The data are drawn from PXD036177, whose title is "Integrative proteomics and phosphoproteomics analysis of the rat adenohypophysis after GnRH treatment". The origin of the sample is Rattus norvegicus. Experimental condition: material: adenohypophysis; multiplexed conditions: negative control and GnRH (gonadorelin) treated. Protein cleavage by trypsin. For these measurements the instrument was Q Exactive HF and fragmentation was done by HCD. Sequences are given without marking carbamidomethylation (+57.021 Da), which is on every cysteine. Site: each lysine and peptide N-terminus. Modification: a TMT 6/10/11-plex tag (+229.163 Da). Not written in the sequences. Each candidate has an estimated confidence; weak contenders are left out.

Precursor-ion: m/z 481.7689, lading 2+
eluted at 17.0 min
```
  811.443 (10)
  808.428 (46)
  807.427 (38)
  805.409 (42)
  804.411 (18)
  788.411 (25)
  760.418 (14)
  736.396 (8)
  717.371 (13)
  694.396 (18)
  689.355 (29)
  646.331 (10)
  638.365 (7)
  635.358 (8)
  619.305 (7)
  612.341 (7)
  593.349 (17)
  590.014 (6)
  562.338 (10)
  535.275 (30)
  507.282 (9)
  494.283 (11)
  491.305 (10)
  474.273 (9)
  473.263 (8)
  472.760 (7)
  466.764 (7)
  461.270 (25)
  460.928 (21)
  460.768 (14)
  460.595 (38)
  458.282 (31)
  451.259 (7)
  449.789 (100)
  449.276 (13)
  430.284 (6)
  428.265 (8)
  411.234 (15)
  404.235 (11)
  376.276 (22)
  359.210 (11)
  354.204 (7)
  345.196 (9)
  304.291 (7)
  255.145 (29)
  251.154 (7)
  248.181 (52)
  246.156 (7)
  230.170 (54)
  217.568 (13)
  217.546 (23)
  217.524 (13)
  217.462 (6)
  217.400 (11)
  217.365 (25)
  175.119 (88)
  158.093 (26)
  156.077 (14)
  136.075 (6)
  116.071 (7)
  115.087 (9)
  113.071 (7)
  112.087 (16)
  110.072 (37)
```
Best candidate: SSMPGVR, probability 90%
Precursor error: +1.5 ppm; Backbone bonds with an ion: 5 of 6; Protein's organism: Rattus norvegicus; Order not fixed by the main ion series: P4-G5
Annotation: y1 at 175.119; y4 at 428.265; y6 at 646.331; b2 at 404.235; b3 at 535.275; b5 at 689.355; b6 at 788.411; y1-NH3 at 158.093; y4-NH3 at 411.234; a3 at 507.282; parent-H2O++ at 472.760; parent-NH3++ at 473.263; R-NH3 immonium at 112.087; tag ion at 230.170